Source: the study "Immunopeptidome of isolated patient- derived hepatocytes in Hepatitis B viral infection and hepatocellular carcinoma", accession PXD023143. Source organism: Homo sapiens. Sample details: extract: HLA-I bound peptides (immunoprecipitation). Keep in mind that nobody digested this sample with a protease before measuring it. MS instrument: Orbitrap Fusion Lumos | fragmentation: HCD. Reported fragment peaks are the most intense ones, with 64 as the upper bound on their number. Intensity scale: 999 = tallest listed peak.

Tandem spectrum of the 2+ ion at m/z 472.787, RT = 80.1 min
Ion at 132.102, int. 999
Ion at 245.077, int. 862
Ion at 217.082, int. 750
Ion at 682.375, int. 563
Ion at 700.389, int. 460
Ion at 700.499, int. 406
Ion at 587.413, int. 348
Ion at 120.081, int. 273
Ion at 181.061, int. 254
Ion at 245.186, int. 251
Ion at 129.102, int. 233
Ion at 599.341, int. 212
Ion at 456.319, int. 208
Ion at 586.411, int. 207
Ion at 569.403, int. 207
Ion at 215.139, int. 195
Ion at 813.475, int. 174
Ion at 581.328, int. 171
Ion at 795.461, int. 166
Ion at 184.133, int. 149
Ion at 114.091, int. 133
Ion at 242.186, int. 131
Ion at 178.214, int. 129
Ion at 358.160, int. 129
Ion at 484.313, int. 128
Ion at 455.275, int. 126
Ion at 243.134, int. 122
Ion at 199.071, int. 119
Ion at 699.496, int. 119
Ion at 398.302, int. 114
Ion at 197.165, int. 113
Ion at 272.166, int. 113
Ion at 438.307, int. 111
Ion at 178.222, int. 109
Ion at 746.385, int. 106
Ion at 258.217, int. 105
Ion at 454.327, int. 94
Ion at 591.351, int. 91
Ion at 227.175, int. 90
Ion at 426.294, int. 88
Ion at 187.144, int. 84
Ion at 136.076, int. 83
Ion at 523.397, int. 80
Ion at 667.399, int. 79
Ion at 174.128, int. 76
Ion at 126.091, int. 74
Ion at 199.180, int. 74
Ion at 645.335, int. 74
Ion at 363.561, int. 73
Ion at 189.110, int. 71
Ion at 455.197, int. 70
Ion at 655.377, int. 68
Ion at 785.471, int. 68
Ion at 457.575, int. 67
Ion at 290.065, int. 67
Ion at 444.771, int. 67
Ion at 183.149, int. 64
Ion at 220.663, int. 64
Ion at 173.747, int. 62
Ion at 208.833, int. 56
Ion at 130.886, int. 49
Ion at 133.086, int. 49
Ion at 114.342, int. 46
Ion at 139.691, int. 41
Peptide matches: {"DEIKLTLL": "very high, 98%"}
Molecular formula: C43H77N9O14 | Calculated monoisotopic mass: 943.5590 Da | Matched intensity: 62% | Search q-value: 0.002 | Protein's organism: Homo sapiens
Ion assignments: {"y1-H2O": 114.09, "y1": 132.10, "int. LT-CO": 187.14, "int. LT": 215.14, "a2": 217.08, "y2-H2O": 227.18, "int. IK": 242.19, "int. EI": 243.13, "b2": 245.08, "y2": 245.19, "b3": 358.16, "int. IKLT": 456.32, "int. EIKL": 484.31, "y5-H2O": 569.40, "b5-H2O": 581.33, "y5": 587.41, "b5": 599.34, "b6-H2O": 682.38, "b6": 700.39, "y6": 700.50, "b7-H2O": 795.46, "b7": 813.48}